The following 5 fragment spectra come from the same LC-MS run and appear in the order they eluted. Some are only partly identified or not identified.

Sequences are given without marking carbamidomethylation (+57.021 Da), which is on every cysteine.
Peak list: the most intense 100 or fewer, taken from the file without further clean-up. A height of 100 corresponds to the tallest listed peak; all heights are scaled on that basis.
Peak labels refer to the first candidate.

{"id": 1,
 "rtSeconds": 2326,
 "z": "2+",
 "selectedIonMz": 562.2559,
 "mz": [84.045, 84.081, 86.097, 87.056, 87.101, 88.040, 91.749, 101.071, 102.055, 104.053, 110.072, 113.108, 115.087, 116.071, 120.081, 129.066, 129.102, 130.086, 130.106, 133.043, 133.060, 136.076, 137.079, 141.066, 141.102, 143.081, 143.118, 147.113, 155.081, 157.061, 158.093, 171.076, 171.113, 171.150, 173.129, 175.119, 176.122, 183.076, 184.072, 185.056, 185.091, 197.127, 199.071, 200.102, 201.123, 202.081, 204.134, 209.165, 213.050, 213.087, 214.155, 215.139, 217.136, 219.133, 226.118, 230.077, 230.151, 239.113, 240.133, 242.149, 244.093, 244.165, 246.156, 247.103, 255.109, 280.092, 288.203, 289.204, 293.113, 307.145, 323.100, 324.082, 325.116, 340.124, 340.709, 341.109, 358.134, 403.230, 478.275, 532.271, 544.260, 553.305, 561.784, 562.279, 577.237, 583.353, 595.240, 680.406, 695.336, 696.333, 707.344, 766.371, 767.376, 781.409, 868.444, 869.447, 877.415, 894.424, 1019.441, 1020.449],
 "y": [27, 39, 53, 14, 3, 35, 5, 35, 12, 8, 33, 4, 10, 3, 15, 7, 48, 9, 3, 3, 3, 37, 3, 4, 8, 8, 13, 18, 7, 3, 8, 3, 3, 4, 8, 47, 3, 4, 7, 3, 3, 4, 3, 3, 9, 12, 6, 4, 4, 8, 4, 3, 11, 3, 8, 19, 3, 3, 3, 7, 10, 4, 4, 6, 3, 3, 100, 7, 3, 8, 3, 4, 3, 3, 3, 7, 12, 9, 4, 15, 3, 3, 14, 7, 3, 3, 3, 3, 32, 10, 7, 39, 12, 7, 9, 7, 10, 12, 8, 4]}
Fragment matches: 84.045 imm. E-H2O | 86.097 imm. L/I | 87.056 a1 | 87.101 imm. L/I iso1 | 88.040 imm. D | 101.071 imm. Q | 102.055 imm. E | 136.076 imm. Y | 137.079 imm. Y iso1 | 158.093 y1-NH3 | 175.119 y1 | 176.122 y1 iso1 | 200.102 int. QA | 202.081 a2 | 230.077 b2 | 244.093 int. DQ | 288.203 y2 | 289.204 y2 iso1 | 293.113 int. YE | 340.124 b3-H2O | 341.109 b3-NH3 | 358.134 b3 | 403.230 y3 | 532.271 y4 | 695.336 y5 | 696.333 y5 iso1 | 766.371 y6 | 767.376 y6 iso1 | 894.424 y7
Match: [Carbamyl]-ADQAYEDIR
Assignment confidence: high

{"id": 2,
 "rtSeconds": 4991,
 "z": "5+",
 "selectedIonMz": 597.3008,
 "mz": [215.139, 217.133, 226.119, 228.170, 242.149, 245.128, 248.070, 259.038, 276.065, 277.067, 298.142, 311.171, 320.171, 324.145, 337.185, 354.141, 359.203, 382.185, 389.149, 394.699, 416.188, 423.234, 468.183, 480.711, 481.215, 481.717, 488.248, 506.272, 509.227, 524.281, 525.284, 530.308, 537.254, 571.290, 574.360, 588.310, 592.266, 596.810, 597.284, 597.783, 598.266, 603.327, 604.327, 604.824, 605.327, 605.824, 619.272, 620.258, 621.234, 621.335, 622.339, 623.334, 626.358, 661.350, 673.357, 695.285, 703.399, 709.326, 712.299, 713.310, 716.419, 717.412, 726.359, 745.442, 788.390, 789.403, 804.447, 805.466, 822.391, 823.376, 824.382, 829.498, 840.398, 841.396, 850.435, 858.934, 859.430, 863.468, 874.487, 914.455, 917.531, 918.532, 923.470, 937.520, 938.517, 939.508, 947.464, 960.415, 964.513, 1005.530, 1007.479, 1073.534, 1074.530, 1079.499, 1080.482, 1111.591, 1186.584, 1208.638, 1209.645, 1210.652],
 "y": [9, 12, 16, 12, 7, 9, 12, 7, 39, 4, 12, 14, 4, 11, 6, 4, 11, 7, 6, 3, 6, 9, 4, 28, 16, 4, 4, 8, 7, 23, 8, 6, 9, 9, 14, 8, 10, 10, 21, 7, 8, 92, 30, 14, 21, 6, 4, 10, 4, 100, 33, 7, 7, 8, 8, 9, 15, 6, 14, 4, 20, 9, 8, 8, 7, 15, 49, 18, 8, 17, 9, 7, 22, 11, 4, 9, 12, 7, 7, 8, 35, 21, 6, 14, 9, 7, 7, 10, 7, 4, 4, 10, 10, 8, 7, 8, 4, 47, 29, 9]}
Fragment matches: 311.171 y5^2 | 354.141 int. HTD | 382.185 int. PFH | 423.234 y3 | 468.183 int. HTDN | 506.272 y4-H2O | 509.227 int. GQWH | 524.281 y4 | 525.284 y4 iso1 | 588.310 int. PFTNK | 603.327 y5-H2O | 604.327 y5-H2O iso1 | 605.327 y5-H2O iso2 | 621.335 y5 | 622.339 y5 iso1 | 673.357 y11^2 | 709.326 b6-NH3 | 712.299 int. PFHTDN | 726.359 b6 | 822.391 b7-H2O | 823.376 b7-NH3 | 824.382 b7-NH3 iso1 | 840.398 b7 | 841.396 b7 iso1 | 858.934 y14^2 | 859.430 y14^2 iso1 | 863.468 y7 | 914.455 y15-NH3^2 | 964.513 y8 | 1111.591 y9 | 1208.638 y10 | 1209.645 y10 iso1 | 1210.652 y10 iso2
Match: KPFHTDNPSIQGQWHPFTNKPTTFR selected as M+1
Assignment confidence: medium
Not ruled out: KPFHTDNPSIQ[Deamidated]GQWHPFTNKPTTFR (very low); KPFHTDNPSIQGQ[Deamidated]WHPFTNKPTTFR (very low)

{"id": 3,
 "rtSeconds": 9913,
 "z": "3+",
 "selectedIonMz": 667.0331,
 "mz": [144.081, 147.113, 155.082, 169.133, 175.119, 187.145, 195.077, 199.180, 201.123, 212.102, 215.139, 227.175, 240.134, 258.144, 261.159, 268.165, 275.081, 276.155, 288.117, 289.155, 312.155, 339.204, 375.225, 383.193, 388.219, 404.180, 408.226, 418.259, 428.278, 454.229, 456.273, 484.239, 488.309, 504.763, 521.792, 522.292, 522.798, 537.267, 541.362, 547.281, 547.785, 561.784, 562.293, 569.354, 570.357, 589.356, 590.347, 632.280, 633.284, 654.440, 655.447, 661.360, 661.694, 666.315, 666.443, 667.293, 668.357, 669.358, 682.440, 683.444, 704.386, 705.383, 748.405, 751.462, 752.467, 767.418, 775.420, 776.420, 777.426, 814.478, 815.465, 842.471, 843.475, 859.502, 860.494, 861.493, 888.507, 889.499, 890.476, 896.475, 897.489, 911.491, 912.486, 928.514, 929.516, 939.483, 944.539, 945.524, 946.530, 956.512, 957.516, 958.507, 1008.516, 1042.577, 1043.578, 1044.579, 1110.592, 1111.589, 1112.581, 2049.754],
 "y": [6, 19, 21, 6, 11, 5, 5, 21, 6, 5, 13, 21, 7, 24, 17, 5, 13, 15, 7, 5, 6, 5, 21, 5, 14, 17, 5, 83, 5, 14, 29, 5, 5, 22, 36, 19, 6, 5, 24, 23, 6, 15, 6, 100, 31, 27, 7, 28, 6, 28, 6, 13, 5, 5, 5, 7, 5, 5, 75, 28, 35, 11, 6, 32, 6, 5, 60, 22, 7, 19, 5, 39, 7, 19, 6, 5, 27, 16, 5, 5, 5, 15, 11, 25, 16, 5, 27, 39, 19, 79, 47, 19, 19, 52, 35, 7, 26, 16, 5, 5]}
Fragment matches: 147.113 y1 | 155.082 int. PG | 187.145 int. TI-CO | 199.180 int. LL-CO | 212.102 int. NP | 215.139 int. TI | 227.175 int. LL | 258.144 y2-H2O | 268.165 int. PGL | 275.081 int. CN | 276.155 y2 | 288.117 int. ADT | 339.204 int. PGLA | 375.225 y3 | 388.219 y7^2 | 428.278 a3 | 454.229 int. PGLAD | 456.273 b3 | 488.309 y4 | 521.792 y10^2 | 522.292 y10^2 iso1 | 522.798 y10^2 iso2 | 541.362 a4 | 547.281 b9-NH3^2 | 547.785 b9-NH3^2 iso1 | 569.354 b4 | 570.357 b4 iso1 | 589.356 y5 | 682.440 b5 | 683.444 b5 iso1 | 704.386 y6 | 775.420 y7 | 776.420 y7 iso1 | 777.426 y7 iso2 | 814.478 a6 | 842.471 b6 | 843.475 b6 iso1 | 888.507 y8 | 928.514 a7 | 929.516 a7 iso1 | 939.483 b7-NH3 | 945.524 y9 | 946.530 y9 iso1 | 956.512 b7 | 957.516 b7 iso1 | 1042.577 y10 | 1043.578 y10 iso1 | 1044.579 y10 iso2 | 1110.592 b9 | 1111.589 b9 iso1
Match: RWLLLCNPGLADTIVEK selected as M+1
Assignment confidence: fairly high

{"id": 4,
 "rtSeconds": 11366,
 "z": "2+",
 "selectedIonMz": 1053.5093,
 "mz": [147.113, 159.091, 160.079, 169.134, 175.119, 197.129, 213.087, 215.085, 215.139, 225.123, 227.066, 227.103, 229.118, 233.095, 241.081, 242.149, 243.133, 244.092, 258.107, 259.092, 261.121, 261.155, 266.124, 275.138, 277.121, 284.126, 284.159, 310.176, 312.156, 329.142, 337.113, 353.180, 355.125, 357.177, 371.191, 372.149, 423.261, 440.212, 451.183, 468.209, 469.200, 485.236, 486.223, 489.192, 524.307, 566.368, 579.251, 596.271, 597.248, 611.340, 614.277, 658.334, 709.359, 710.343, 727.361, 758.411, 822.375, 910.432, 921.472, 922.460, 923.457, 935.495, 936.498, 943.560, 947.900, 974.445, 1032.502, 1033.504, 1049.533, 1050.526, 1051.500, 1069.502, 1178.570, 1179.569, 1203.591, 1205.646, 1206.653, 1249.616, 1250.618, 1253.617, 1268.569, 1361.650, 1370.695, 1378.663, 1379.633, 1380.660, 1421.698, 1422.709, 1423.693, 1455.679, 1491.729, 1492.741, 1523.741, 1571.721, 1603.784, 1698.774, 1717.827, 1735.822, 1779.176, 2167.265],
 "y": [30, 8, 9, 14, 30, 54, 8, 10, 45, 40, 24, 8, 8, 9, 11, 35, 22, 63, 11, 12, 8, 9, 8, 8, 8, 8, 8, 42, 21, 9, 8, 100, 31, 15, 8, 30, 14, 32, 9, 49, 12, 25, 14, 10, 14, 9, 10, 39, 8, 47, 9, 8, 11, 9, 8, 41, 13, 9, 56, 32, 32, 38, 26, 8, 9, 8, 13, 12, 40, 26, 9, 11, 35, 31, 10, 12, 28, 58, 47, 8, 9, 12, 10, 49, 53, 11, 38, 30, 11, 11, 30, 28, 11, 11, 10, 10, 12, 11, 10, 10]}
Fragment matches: 147.113 y1 | 215.139 a2 | 225.123 b2-H2O | 242.149 int. LQ | 243.133 b2 | 244.092 int. QD | 258.107 int. EQ | 310.176 y2 | 353.180 b3-H2O | 357.177 int. LQD | 371.191 b3 | 372.149 int. QDQ | 423.261 y3 | 468.209 b4-H2O | 469.200 b4-NH3 | 485.236 int. LQDQ | 486.223 b4 | 524.307 y4 | 596.271 b5-H2O | 597.248 b5-NH3 | 611.340 y5 | 614.277 b5 | 709.359 b6-H2O | 710.343 b6-NH3 | 727.361 b6 | 758.411 y6 | 921.472 y7 | 1032.502 y8-NH3 | 1033.504 y8-NH3 iso1 | 1049.533 y8 | 1178.570 y9 | 1179.569 y9 iso1 | 1249.616 y10 | 1250.618 y10 iso1 | 1378.663 y11 | 1491.729 y12 | 1492.741 y12 iso1
Match: ELQDQLEAEQYFSTLYK selected as M+1
Assignment confidence: fairly high

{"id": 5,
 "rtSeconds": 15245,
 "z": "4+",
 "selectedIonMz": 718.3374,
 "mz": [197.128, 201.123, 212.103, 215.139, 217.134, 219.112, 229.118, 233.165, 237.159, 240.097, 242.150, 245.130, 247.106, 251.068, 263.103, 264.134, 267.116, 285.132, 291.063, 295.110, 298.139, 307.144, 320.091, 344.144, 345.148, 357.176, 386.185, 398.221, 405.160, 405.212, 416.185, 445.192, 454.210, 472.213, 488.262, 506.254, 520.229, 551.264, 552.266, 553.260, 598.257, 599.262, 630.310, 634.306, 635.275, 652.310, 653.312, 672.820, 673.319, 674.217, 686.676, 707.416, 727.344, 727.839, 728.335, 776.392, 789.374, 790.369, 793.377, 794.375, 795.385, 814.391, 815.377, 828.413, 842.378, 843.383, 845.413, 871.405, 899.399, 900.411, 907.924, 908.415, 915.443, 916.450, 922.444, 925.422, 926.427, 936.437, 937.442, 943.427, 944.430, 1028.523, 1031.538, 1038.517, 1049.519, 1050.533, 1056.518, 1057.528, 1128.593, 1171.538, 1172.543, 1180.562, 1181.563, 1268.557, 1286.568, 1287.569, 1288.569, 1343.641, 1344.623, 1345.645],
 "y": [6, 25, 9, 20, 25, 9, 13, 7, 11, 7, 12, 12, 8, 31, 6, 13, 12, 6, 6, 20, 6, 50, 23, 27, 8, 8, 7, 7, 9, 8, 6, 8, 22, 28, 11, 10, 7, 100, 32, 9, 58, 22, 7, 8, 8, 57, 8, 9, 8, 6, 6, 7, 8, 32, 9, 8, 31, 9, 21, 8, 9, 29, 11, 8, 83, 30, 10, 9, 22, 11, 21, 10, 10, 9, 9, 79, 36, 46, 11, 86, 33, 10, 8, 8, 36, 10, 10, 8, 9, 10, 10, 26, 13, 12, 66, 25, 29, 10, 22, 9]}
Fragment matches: 197.128 int. TL-H2O | 201.123 int. LD-CO | 212.103 a3 | 215.139 int. TL | 217.134 int. PF-CO | 229.118 int. LD | 240.097 b3 | 242.150 int. LQ | 245.130 int. PF | 267.116 int. YM-CO | 285.132 int. FH | 295.110 int. YM | 307.144 y2 | 344.144 int. LDD | 345.148 int. LDD iso1 | 357.176 int. DLQ | 386.185 y6-H2O^2 | 398.221 int. IFH | 405.160 int. PFC | 405.212 int. LQY | 416.185 int. GSDR | 445.192 int. TLDD | 454.210 y3 | 472.213 b9^2 | 551.264 y4 | 552.266 y4 iso1 | 598.257 b6 | 599.262 b6 iso1 | 634.306 y5-H2O | 652.310 y5 | 653.312 y5 iso1 | 672.820 y22^4 | 727.344 y11-H2O^2 | 727.839 y11-NH3^2 | 728.335 y11-NH3^2 iso1 | 789.374 y6 | 842.378 b8 | 843.383 b8 iso1 | 899.399 y14-NH3^2 | 907.924 y14^2 | 925.422 b9-H2O | 926.427 b9-H2O iso1 | 936.437 y7 | 937.442 y7 iso1 | 943.427 b9 | 944.430 b9 iso1 | 1049.519 y8 | 1056.518 b10 | 1057.528 b10 iso1 | 1171.538 b11 | 1172.543 b11 iso1 | 1180.562 y9 | 1181.563 y9 iso1 | 1268.557 b12-H2O | 1286.568 b12 | 1287.569 b12 iso1 | 1288.569 b12 iso2 | 1343.641 y10 | 1344.623 y22^2
Match: [Gln->pyro-Glu]-QAGSDRPFTLDDLQYMIFHTPFCK
Assignment confidence: high

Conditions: Sample from Homo sapiens. Experimental condition: material: colon mucosa biopsy; clinical group: rheumatoid arthritis, gastrointestinal healthy; method: label-free LC-MS/MS, Q Exactive Plus, positive DDA. Cleavage enzyme: trypsin. The data were collected using HCD fragmentation.